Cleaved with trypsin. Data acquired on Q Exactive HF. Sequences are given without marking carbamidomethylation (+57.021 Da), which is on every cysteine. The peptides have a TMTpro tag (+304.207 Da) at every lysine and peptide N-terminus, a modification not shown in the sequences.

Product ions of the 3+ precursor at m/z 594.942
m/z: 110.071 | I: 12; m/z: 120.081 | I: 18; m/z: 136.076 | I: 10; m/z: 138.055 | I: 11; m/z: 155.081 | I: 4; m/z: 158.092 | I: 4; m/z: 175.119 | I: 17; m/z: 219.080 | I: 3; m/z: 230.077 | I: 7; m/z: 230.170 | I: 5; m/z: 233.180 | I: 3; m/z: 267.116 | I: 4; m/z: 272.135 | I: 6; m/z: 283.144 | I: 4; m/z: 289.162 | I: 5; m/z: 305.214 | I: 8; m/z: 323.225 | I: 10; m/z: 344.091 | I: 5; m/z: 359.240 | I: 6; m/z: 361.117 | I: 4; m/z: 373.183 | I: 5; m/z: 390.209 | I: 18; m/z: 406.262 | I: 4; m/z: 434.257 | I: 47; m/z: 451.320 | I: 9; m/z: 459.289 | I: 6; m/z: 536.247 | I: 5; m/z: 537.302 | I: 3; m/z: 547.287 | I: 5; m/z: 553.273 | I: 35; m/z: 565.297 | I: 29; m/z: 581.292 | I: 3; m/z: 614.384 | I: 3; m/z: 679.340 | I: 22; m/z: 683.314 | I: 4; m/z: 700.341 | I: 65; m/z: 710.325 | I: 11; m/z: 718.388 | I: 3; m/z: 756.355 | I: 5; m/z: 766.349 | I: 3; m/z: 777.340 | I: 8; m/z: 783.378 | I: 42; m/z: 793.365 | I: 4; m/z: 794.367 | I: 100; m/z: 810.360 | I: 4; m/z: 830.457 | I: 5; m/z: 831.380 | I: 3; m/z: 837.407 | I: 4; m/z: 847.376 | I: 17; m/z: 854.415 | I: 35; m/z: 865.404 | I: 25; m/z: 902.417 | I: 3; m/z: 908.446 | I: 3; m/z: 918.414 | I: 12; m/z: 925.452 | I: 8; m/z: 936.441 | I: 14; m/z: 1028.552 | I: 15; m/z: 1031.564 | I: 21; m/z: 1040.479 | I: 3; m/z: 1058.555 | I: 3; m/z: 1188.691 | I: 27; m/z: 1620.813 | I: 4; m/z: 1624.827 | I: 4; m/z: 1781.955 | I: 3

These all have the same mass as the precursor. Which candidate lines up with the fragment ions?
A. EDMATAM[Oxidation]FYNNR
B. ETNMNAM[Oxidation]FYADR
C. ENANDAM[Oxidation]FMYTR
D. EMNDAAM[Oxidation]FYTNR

Answer: D (EMNDAAM[Oxidation]FYTNR). In terms of matched b and y ions, the counts are 3 for A, 2 for B, 2 for C and 13 for D.

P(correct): 99%
Peak annotations: y1 (175.119) | y2 (289.162) | y3 (390.209) | y4 (553.273) | y5 (700.341) | y6 (847.376) | y7 (918.414) | b1 (434.257) | b2 (565.297) | b3 (679.340) | b4 (794.367) | b5 (865.404) | b6 (936.441) | y1-NH3 (158.092) | y2-NH3 (272.135) | y3-NH3 (373.183) | y4-NH3 (536.247) | y5-NH3 (683.314) | y6-CH4SO (783.378) | y7-CH4SO (854.415) | y8-CH4SO (925.452) | y9-CH4SO (1040.479) | b2-H2O (547.287) | b4-NH3 (777.340) | a1 (406.262) | a2 (537.302) | a5 (837.407) | a6 (908.446) | int. AM[Oxidation] (219.080) | int. ND (230.077) | int. MND (361.117) | imm. F (120.081) | imm. Y (136.076) | intact tag (305.214)